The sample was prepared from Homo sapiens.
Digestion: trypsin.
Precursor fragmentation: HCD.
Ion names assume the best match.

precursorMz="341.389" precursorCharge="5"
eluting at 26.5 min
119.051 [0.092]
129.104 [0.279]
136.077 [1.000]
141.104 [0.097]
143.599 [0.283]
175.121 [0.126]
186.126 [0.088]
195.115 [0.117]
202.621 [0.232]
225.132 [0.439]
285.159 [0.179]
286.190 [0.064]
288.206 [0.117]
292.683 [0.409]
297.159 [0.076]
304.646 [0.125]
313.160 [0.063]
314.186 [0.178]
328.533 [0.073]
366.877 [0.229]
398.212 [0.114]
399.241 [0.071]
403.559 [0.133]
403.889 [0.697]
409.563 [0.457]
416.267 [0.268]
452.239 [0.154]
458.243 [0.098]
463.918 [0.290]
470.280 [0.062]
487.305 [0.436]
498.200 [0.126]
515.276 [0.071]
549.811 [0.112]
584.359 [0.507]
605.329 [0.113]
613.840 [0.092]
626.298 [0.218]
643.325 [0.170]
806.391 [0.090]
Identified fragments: 175.121 is y1+, 288.206 is y2+, 416.267 is y3+, 487.305 is y4+, 584.359 is y5+, 292.683 is y5++, 328.533 is y8+++, 549.811 is y9++, 366.877 is y9+++, 613.840 is y10++, 409.563 is y10+++, 463.918 is y11+++, 186.126 is b2+, 314.186 is b4+, 399.241 is y3-NH3+, 470.280 is y4-NH3+, 605.329 is y10-NH3++, 297.159 is b4-NH3+, 286.190 is a4+, 136.077 is imm(Y)
Likeliest peptide: GKGAYQDRDKPAQIR (99%)
Modified residues: none | Molecular formula: C72H119N25O23 | Theoretical neutral mass: 1701.8911 Da | Protein: T-complex protein 1 subunit delta (CCT4, P50991) | Protein's organism: Homo sapiens | Measured neutral mass: 1701.909 Da | Stretches of unproven order: G1-K2, G3-A4, R8-K10